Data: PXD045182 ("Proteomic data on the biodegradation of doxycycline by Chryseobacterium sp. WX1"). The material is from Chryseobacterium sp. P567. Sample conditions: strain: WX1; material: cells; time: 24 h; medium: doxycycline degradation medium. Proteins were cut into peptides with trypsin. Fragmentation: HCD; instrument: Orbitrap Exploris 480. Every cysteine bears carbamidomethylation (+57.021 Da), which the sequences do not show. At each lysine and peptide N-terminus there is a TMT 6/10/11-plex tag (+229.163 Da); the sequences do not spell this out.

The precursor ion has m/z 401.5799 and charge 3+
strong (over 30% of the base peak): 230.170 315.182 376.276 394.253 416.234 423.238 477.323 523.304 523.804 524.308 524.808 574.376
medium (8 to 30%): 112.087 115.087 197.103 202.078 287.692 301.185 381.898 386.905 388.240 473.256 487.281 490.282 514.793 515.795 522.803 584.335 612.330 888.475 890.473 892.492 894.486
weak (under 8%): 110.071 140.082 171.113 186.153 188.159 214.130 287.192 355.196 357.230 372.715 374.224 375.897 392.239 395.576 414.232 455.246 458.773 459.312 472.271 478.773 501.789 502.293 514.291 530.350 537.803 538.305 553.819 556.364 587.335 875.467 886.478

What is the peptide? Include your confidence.
GEGRPTK - confident, 99%

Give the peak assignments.
y3 574.376
cleaved tag 230.170
b4 2+ 315.182
y5 2+ 394.253
y1 376.276
y2 477.323
b2 416.234
b4-NH3 612.330
y3 2+ 287.692
b3 473.256
imm R-NH3 112.087
a2 388.240
b1 287.192
precursor-H2O 3+ 395.576
y6 2+ 458.773
y2-H2O 459.312
y4-NH3 2+ 357.230
b3-H2O 455.246
y3-H2O 556.364
b5-NH3 2+ 355.196
b6 2+ 414.232

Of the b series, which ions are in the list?
b1, b2, b3, b4 and b6.

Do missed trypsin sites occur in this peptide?
The peptide contains none.